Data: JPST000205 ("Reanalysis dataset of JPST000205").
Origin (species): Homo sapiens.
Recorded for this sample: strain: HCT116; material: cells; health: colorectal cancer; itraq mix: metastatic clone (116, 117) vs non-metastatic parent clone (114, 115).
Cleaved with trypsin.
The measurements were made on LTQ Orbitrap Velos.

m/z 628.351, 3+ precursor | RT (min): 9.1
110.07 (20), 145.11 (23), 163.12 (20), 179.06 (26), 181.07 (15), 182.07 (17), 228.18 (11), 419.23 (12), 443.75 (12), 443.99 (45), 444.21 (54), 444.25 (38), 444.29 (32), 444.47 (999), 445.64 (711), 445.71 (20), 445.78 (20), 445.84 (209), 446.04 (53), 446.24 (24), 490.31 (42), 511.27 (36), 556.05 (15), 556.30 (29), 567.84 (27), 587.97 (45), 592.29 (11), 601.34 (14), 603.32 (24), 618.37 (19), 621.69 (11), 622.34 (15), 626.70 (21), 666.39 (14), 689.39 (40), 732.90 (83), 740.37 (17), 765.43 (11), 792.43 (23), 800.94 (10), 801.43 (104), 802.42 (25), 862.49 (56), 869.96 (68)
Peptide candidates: {"(+144.10)-HHSGGEK(+144.10)PFQAQK(+144.10)": "probable"}
Modifications: an iTRAQ 4-plex tag on the N-terminus, an iTRAQ 4-plex tag on K7 and an iTRAQ 4-plex tag on K13 | Formula: C75[13C]9H131N24[15N]3O22 | Monoisotopic mass: 1882.0175 Da | Cleavages seen: 8 of 12 | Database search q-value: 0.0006 | Protein match: Ribonucleases P/MRP protein subunit POP1 (POP1, Q99575) | Precursor neutral mass: 1882.031 Da
Marked peaks:
imm. H 110.07
y3 490.31
b7^2 511.27
y7^2 567.84
y4-NH3 601.34
y4 618.37
precursor-H2O^3 622.34
y10^2 689.39
y11^2 732.90
y5 765.43
y12-H2O^2 792.43
y12^2 801.43
y6 862.49